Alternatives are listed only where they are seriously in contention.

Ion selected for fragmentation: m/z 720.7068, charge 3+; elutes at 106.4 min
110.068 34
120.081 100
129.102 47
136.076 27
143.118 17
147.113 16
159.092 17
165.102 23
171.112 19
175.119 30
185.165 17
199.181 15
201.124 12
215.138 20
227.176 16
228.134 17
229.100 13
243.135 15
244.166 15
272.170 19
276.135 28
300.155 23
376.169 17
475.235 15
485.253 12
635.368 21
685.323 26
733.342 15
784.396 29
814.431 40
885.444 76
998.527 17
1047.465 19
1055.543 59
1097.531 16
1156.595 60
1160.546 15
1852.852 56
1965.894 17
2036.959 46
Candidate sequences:
* ADLIPMFVILAQDEQDSVR (prob. 0.90)
Monoisotopic mass: 2159.0933 Da
Cleavages seen: 5 of 18
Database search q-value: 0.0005
Protein's organism: Apis mellifera
Measured neutral mass: 2159.099 Da
Order not fixed by the main ion series: A1-L3, I4-I9, A11-D13, E14-V18
Ion assignments: 120.08 -> Imm-F | 175.12 -> y1 | 300.16 -> b3 | 733.34 -> y6 | 1047.47 -> y9 | 1160.55 -> y10

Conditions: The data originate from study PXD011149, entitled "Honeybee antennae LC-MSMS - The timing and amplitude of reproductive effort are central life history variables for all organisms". Sample from Apis mellifera. Proteolysis: trypsin. Spectra were acquired on Q Exactive.